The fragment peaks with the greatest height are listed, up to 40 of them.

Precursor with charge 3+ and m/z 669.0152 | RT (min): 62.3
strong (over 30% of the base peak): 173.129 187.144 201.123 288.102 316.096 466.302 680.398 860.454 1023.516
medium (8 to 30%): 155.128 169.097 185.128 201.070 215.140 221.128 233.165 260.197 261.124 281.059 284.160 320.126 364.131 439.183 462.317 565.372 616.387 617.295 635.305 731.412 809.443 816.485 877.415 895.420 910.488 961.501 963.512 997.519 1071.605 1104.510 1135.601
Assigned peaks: 185.128 y1 +R[Label:13C(6)15N(4)], 466.302 y4 +PLA, 565.372 y5 +V, 680.398 y6 +D, 809.443 y7 +E, 910.488 y8 +T, 997.519 y9 +S, 215.140 b2 +TL, 635.305 b6, 895.420 b8 +PY, 617.295 b6-H2O, 877.415 b8-H2O, 187.144 a2, 320.126 int(TM[Oxidation]A)
First choice: TLTTM[Oxidation]APYLSTEDVPLAR[Label:13C(6)15N(4)], probability 0.99
Formula: C81[13C]6H143N17[15N]4O30S
Calculated monoisotopic mass: 2004.0113 Da
Explained intensity: 34%
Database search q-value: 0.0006
Protein: Importin-4 (IPO4, Q8TEX9)
Residues: 183-200
Protein's organism: Homo sapiens
Stretches of unproven order: T1-L2, T3-A6, P7-Y8, P15-A17

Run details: The sample was sourced from Homo sapiens. The sample: strain: HAP1; material: cells; dose: 5 µM; time: 4 hours; extract: diGly (ubiquitin remnant) peptide enrichment. Digestion was done with trypsin. Mass spectrometer: Q Exactive Plus. Fragmentation method: HCD.